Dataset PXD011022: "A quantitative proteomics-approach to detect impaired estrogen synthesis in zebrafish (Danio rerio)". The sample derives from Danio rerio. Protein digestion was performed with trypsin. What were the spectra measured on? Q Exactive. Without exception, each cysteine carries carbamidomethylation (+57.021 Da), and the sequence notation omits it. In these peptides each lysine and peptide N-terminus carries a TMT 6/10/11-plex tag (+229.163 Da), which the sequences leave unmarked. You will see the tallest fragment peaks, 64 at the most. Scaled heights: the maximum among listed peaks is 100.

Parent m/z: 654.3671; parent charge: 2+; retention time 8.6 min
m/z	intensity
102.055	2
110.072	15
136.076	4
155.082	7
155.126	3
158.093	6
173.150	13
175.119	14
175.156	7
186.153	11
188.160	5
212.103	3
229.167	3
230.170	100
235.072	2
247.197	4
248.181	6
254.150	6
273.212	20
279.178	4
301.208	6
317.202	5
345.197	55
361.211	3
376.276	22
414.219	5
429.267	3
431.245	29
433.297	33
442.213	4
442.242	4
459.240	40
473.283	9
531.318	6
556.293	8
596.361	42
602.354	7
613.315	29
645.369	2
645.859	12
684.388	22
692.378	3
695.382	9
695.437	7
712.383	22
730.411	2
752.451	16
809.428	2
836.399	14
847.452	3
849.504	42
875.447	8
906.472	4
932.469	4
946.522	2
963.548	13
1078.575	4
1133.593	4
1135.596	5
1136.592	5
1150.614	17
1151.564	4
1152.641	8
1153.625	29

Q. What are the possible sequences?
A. DNPGVYGK
Certainty: confident

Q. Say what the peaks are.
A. 230.170: whole tag, 345.197: b1, 849.504: y6, 596.361: y3, 459.240: b2, 433.297: y2, 613.315: b4, 431.245: a2, 376.276: y1, 684.388: a5, 712.383: b5, 752.451: y5, 963.548: y7, 645.859: parent-NH3²⁺, 875.447: b6, 556.293: b3, 155.082: int(PG), 254.150: int(PGV), 317.202: a1, 136.076: immonium Y, 442.213: b2-NH3, 932.469: b7, 847.452: a6, 212.103: int(NP), 946.522: y7-NH3, 645.369: parent-H2O²⁺